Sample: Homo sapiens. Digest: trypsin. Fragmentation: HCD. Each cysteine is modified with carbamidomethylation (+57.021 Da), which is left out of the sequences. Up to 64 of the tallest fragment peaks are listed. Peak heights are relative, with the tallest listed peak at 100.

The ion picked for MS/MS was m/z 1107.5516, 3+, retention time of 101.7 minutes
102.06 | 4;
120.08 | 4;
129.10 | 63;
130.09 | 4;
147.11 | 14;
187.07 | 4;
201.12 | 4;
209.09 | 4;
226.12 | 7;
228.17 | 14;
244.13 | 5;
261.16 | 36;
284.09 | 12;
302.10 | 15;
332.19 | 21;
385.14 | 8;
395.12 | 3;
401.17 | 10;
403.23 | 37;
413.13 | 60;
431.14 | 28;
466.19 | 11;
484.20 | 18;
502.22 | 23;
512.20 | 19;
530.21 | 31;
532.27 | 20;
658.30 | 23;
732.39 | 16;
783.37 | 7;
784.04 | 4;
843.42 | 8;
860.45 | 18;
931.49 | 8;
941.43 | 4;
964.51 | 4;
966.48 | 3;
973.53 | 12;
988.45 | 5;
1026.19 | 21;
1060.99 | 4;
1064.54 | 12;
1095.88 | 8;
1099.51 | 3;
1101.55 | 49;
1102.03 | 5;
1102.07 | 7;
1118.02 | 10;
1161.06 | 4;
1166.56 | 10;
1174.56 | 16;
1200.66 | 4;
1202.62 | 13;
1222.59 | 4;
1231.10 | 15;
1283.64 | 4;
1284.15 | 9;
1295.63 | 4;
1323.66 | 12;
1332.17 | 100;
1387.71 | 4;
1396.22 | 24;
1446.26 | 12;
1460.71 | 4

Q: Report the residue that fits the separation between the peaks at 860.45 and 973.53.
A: The peaks are 113.08 apart, matching leucine or isoleucine (L/I) with residue mass 113.08.

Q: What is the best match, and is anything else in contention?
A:
* EN[Deamidated]GEVKPYSIEMSREELQNLIQSLEAANK	very high, 98%

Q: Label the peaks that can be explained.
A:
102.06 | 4 a1;
120.08 | 4 ?;
129.10 | 63 y1-H2O;
130.09 | 4 y1-NH3;
147.11 | 14 y1;
187.07 | 4 internal GE;
201.12 | 4 internal SI;
209.09 | 4 ?;
226.12 | 7 ?;
228.17 | 14 internal VK;
244.13 | 5 y2-NH3;
261.16 | 36 y2;
284.09 | 12 b3-H2O;
302.10 | 15 b3;
332.19 | 21 y3;
385.14 | 8 ?;
395.12 | 3 ?;
401.17 | 10 internal N[Deamidated]GEV;
403.23 | 37 y4;
413.13 | 60 b4-H2O;
431.14 | 28 b4;
466.19 | 11 ?;
484.20 | 18 ?;
502.22 | 23 a5;
512.20 | 19 b5-H2O;
530.21 | 31 b5;
532.27 | 20 y5;
658.30 | 23 b6;
732.39 | 16 y7;
783.37 | 7 ?;
784.04 | 4 ?;
843.42 | 8 y8-NH3;
860.45 | 18 y8;
931.49 | 8 ?;
941.43 | 4 ?;
964.51 | 4 ?;
966.48 | 3 ?;
973.53 | 12 y9;
988.45 | 5 b17-NH3++;
1026.19 | 21 y27+++;
1060.99 | 4 b18++;
1064.54 | 12 y28+++;
1095.88 | 8 ?;
1099.51 | 3 ?;
1101.55 | 49 precursor-H2O+++;
1102.03 | 5 ?;
1102.07 | 7 ?;
1118.02 | 10 b19++;
1161.06 | 4 ?;
1166.56 | 10 ?;
1174.56 | 16 b20++;
1200.66 | 4 y11;
1202.62 | 13 ?;
1222.59 | 4 b21-NH3++;
1231.10 | 15 b21++;
1283.64 | 4 y22++;
1284.15 | 9 y22++ iso1;
1295.63 | 4 ?;
1323.66 | 12 y23-NH3++;
1332.17 | 100 y23++;
1387.71 | 4 y24-NH3++;
1396.22 | 24 y24++;
1446.26 | 12 ?;
1460.71 | 4 ?